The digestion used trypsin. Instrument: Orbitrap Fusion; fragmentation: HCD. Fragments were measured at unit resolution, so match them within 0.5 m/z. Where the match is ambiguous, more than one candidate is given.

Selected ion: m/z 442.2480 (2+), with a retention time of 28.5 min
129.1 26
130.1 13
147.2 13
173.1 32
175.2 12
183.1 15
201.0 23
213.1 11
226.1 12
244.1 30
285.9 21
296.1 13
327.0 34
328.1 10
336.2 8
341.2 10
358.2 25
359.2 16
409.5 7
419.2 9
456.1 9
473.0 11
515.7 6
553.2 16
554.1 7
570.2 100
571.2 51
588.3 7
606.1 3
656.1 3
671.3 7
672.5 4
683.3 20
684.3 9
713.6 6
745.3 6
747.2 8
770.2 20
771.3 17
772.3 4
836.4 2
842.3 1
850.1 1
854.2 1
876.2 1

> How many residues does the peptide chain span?
8 residues in total.

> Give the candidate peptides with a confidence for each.
LSLPDNPK
Confidence: 99%
Lower-ranked matches: -

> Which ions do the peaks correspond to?
570.2 is y5, 571.2 is y5 isotope, 173.1 is a2, 244.1 is y2, 129.1 is y1-H2O, 358.2 is y3, 201.0 is b2, 285.9 is y5^2 or a3, 683.3 is y6, 770.2 is y7, 553.2 is y5-NH3, 183.1 is b2-H2O, 296.1 is b3-H2O, 147.2 is y1, 226.1 is y2-H2O, 473.0 is y4, 341.2 is y3-NH3, 456.1 is y4-NH3, 684.3 is y6 isotope, 554.1 is y5-NH3 isotope

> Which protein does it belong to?
Nuclear factor 7, brain (Q92021), residues 461 to 468; it is shared, with other genes numbering 3.

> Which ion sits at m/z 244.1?
Ion: y2. m/z: 244.1. Corresponds to the last 2 residues (PK), charge 1+.

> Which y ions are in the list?
y1, y2, y3, y4, y5, y6 and y7.